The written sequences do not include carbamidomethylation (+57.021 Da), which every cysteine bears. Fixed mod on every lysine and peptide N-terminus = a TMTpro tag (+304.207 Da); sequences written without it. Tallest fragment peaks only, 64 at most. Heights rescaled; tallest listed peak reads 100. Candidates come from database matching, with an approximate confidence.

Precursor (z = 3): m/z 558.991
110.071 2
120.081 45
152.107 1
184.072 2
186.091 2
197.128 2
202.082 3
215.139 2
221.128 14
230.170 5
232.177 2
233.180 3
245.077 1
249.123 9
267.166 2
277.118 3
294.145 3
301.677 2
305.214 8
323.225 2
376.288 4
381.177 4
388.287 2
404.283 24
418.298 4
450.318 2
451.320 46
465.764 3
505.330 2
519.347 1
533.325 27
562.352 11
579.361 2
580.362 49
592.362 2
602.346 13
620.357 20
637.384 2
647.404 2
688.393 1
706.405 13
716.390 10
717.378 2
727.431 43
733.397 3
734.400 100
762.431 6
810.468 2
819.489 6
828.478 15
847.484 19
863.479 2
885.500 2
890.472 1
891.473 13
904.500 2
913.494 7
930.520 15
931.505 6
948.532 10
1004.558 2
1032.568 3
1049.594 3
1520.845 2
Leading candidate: VESNLTFEK
Chance of being right: 99%
Also possible: n/a
Chemical formula: C63[13C]14H125N13[15N]4O23
Explained intensity: 85%
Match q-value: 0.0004
Protein match: Serpin family B member 9 (Serpinb9, A0A8I6A0T8)
Measured neutral mass: 1673.951 Da
Peak labels:
imm F: 120.08
internal-SN-18: 184.07
internal-LT-18: 197.13
internal-SN: 202.08
internal-LT: 215.14
internal-TF-28: 221.13
internal-TF: 249.12
internal-FE: 277.12
whole tag: 305.21
a1: 376.29
b1: 404.28
y1: 451.32
a2: 505.33
b2: 533.33
y2-18: 562.35
y2: 580.36
a3: 592.36
b3-18: 602.35
b3: 620.36
a4: 706.41
b4-18: 716.39
b4-17: 717.38
y3: 727.43
b4: 734.40
y4-18: 810.47
a5: 819.49
y4: 828.48
b5: 847.48
b6-18: 930.52
b6-17: 931.51
b6: 948.53

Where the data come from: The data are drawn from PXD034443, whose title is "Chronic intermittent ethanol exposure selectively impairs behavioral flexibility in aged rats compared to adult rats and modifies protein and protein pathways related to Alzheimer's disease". This sample is of Rattus norvegicus origin. Recorded for this sample: material: hippocampus; time: aged (70 weeks old at start); tmt mix: ethanol gavage and water gavage rats; fraction: 2. The digesting enzyme was trypsin. Acquisition instrument: Q Exactive HF.